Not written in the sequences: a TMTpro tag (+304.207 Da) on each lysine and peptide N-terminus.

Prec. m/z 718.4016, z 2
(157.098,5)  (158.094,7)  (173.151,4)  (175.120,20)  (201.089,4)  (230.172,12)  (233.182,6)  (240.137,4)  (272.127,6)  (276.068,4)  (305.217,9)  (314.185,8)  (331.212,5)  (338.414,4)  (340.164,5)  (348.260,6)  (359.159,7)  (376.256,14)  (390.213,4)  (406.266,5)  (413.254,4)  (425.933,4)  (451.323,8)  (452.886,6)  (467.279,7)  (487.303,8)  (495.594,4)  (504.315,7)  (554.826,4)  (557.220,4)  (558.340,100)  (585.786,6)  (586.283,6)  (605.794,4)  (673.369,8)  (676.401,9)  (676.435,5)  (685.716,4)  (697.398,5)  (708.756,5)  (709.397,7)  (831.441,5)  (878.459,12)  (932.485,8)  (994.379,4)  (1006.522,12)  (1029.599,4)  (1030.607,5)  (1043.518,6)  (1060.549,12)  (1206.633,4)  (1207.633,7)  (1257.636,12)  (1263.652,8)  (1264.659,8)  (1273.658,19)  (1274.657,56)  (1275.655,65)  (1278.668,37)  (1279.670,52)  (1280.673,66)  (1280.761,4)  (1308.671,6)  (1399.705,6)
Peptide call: AQTASDAGVGVR
How sure: 99%
Runners-up: n/a
Mods: only the fixed ones
Precursor mass error: +9.4 ppm
Matched intensity: 34%
Backbone bonds with an ion: 10 of 11
Organism: Mus musculus
Order not shown by the fragments: G10-V11
Ion assignments:
(157.098,5)[unknown]  (158.094,7)[y1-NH3]  (173.151,4)[unknown]  (175.120,20)[y1]  (201.089,4)[unknown]  (230.172,12)[unknown]  (233.182,6)[unknown]  (240.137,4)[unknown]  (272.127,6)[unknown]  (276.068,4)[unknown]  (305.217,9)[cleaved tag]  (314.185,8)[y3-NH3]  (331.212,5)[y3]  (338.414,4)[unknown]  (340.164,5)[unknown]  (348.260,6)[a1]  (359.159,7)[unknown]  (376.256,14)[b1]  (390.213,4)[unknown]  (406.266,5)[unknown]  (413.254,4)[y4-NH3]  (425.933,4)[unknown]  (451.323,8)[unknown]  (452.886,6)[unknown]  (467.279,7)[unknown]  (487.303,8)[y5]  (495.594,4)[unknown]  (504.315,7)[b2]  (554.826,4)[unknown]  (557.220,4)[unknown]  (558.340,100)[y6]  (585.786,6)[unknown]  (586.283,6)[unknown]  (605.794,4)[unknown]  (673.369,8)[y7]  (676.401,9)[b4]  (676.435,5)[unknown]  (685.716,4)[unknown]  (697.398,5)[unknown]  (708.756,5)[unknown]  (709.397,7)[p-H2O²⁺]  (831.441,5)[y9]  (878.459,12)[b6]  (932.485,8)[y10]  (994.379,4)[unknown]  (1006.522,12)[b8]  (1029.599,4)[unknown]  (1030.607,5)[unknown]  (1043.518,6)[y11-NH3]  (1060.549,12)[y11]  (1206.633,4)[unknown]  (1207.633,7)[unknown]  (1257.636,12)[unknown]  (1263.652,8)[unknown]  (1264.659,8)[unknown]  (1273.658,19)[unknown]  (1274.657,56)[unknown]  (1275.655,65)[unknown]  (1278.668,37)[unknown]  (1279.670,52)[unknown]  (1280.673,66)[unknown]  (1280.761,4)[unknown]  (1308.671,6)[unknown]  (1399.705,6)[unknown]

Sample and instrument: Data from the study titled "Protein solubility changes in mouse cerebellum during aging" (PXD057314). Species of origin: Mus musculus. Sample details: run type: fraction series; material: cerebellum; fraction: 42. The digesting enzyme was trypsin. Setup: Orbitrap Exploris 480, HCD.